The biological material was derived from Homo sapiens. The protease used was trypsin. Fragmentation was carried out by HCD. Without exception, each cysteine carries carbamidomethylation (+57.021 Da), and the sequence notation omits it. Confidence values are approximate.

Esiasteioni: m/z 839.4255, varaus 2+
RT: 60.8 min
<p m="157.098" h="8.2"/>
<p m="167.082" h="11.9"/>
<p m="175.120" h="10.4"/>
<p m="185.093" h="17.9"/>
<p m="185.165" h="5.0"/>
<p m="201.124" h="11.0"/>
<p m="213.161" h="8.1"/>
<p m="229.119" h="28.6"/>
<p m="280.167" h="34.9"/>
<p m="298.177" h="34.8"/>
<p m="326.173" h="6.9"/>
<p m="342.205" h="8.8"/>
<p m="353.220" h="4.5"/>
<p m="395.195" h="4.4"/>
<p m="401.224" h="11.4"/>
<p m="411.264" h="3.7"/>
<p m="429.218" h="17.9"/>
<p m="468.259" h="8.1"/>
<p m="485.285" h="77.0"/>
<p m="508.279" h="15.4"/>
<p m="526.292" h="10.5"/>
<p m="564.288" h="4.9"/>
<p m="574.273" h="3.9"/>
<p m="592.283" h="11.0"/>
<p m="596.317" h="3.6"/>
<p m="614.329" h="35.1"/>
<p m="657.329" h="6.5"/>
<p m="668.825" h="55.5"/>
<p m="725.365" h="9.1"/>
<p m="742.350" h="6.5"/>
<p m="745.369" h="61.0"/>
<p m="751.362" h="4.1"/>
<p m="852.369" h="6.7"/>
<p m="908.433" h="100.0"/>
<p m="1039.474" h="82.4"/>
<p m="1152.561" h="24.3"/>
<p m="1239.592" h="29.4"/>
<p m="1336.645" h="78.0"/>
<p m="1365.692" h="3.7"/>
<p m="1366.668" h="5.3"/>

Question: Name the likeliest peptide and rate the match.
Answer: IDIPSLMYMEPNVR (almost certain)

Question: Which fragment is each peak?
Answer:
PS-CO internal 157.098
PS-H2O internal 167.082
y1 175.120
PS internal 185.093
a2 201.124
b2 229.119
IPS-H2O internal 280.167
IPS internal 298.177
DIP internal 326.173
b3 342.205
IPSL internal 411.264
PSLM internal 429.218
y4-NH3 468.259
y4 485.285
b5-H2O 508.279
b5 526.292
PSLMY internal 592.283
y5-H2O 596.317
y5 614.329
y11++ 668.825
y12++ 725.365
y6 745.369
y7 908.433
y8 1039.474
y9 1152.561
y10 1239.592
y11 1336.645

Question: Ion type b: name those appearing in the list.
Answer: b2, b3 and b5.

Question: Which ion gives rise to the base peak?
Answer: For m/z 908.433, the assignment is y7: the last 7 residues (YMEPNVR), charge 1+.

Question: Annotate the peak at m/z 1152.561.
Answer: The peak at m/z 1152.561 is y9: the last 9 residues (LMYMEPNVR), charge 1+.

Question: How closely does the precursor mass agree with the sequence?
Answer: The error is +5.9 ppm, given a calculated m/z of 839.4206.